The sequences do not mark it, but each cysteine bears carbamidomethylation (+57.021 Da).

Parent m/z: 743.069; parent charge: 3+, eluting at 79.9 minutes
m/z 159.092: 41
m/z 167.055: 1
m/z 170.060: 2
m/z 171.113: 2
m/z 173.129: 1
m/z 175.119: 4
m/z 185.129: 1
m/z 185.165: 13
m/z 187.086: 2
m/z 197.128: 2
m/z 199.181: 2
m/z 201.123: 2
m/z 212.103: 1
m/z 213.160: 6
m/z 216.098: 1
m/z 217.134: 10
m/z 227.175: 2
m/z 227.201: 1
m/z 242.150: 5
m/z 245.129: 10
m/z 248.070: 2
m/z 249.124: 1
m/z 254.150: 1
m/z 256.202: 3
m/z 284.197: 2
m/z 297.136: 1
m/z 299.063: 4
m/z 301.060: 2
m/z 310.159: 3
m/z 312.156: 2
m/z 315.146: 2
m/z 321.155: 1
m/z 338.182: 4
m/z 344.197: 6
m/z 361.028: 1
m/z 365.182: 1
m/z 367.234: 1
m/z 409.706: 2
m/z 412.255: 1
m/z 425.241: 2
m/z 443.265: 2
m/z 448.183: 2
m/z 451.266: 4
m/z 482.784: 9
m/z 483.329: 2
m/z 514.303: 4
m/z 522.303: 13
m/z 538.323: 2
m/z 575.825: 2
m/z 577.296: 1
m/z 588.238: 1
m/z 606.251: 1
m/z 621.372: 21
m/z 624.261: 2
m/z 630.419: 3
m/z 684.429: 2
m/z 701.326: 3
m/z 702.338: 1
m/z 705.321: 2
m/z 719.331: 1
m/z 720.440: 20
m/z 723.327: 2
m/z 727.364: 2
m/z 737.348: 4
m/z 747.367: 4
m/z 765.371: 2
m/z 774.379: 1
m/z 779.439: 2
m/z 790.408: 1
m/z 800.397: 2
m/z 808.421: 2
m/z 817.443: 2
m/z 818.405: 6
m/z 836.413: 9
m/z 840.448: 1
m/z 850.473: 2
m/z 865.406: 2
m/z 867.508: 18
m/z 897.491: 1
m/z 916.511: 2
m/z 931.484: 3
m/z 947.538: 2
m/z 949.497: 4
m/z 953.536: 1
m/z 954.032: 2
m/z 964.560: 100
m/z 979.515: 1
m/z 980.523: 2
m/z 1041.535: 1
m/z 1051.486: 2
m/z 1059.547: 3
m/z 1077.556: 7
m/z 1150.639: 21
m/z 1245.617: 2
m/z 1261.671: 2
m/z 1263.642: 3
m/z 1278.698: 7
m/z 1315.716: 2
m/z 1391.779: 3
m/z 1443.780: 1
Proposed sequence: IVGGSYTSALQWPFVVAIYR (confidence 99%)
PTMs: none | Elemental formula: C107H159N25O27 | Monoisotopic mass: 2226.1837 Da | Intensity explained: 79% | Bonds covered: 15 of 19 | Protein match: Serine protease ndl (ndl, P98159) | Location: 1145-1164 | Observed mass: 2226.185 Da
Assignments:
- Imm-W, 159.09
- internal-VA, 171.11
- y1, 175.12
- internal-AL, 185.13
- a2, 185.17
- b2, 213.16
- internal-PF-CO, 217.13
- internal-LQ, 242.15
- internal-PF, 245.13
- internal-VAI, 284.20
- internal-QW, 315.15
- y2-NH3, 321.16
- y2, 338.18
- internal-PFV, 344.20
- internal-PFVV, 443.27
- y3, 451.27
- y8^2, 482.78
- internal-PFVVA, 514.30
- y4, 522.30
- y9^2, 575.83
- b6, 577.30
- y5, 621.37
- y6, 720.44
- b8-H2O, 747.37
- b8, 765.37
- a9, 808.42
- y14-NH3^2, 817.44
- b9-H2O, 818.41
- b9, 836.41
- y7, 867.51
- b10-H2O, 931.48
- y8-NH3, 947.54
- b10, 949.50
- y8, 964.56
- y17^2, 979.52
- b11-H2O, 1059.55
- b11, 1077.56
- y9, 1150.64
- b12-H2O, 1245.62
- y10-NH3, 1261.67
- b12, 1263.64
- y10, 1278.70
- y11, 1391.78

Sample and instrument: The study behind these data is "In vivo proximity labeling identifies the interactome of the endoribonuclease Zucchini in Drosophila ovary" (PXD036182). The sample was obtained from Drosophila melanogaster. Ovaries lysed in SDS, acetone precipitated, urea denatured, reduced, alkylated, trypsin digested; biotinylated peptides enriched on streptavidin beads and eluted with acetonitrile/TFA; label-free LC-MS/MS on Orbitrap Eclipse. The sample: material: ovary; genotype: transgenic Zucchini-TurboID; treatment: bait: Zucchini-TurboID; extract: streptavidin-enriched biotinylated peptides. The proteins underwent trypsin digestion. Fragment spectra were generated by HCD and measured on Orbitrap Eclipse.